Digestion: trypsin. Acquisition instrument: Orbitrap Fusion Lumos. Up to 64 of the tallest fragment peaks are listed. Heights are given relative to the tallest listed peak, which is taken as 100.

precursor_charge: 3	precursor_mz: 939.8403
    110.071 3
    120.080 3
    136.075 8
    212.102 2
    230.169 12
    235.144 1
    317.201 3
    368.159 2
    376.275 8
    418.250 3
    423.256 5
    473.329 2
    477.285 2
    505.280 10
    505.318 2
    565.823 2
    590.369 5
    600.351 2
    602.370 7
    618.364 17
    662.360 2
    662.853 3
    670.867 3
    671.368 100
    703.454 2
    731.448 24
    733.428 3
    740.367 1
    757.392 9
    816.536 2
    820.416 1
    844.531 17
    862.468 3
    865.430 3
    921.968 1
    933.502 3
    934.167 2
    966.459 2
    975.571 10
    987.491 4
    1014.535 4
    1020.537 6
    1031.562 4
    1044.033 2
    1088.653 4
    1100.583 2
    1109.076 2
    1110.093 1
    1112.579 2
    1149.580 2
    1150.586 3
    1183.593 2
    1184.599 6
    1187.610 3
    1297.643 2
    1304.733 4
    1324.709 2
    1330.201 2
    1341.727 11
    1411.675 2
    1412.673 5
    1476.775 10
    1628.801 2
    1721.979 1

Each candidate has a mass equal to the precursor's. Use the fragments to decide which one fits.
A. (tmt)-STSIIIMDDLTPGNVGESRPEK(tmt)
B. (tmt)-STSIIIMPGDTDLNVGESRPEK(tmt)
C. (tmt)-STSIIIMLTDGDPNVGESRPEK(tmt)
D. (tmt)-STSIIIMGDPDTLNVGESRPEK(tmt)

Answer C: (tmt)-STSIIIMLTDGDPNVGESRPEK(tmt). How many b and y ions does each candidate match? 17 for A, 17 for B, 25 for C and 17 for D.

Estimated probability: 99%
Ion assignments: internal PN = 212.10 | tag ion = 230.17 | b1 = 317.20 | y1 = 376.28 | b2 = 418.25 | y5²⁺ = 423.26 | a3 = 477.29 | b3 = 505.28 | y2 = 505.32 | y8²⁺ = 565.82 | a4 = 590.37 | b4-H2O = 600.35 | y3 = 602.37 | b4 = 618.36 | y10-H2O²⁺ = 662.36 | y10-NH3²⁺ = 662.85 | y10²⁺ = 671.37 | a5 = 703.45 | b5 = 731.45 | y12²⁺ = 757.39 | a6 = 816.54 | b6 = 844.53 | y14²⁺ = 865.43 | y15²⁺ = 921.97 | p-NH3³⁺ = 934.17 | b7 = 975.57 | y16²⁺ = 987.49 | y7-NH3 = 1014.54 | y7 = 1031.56 | y17²⁺ = 1044.03 | b8 = 1088.65 | y18²⁺ = 1100.58 | b10 = 1304.73 | y10-NH3 = 1324.71 | y10 = 1341.73 | b12 = 1476.78 | y13 = 1628.80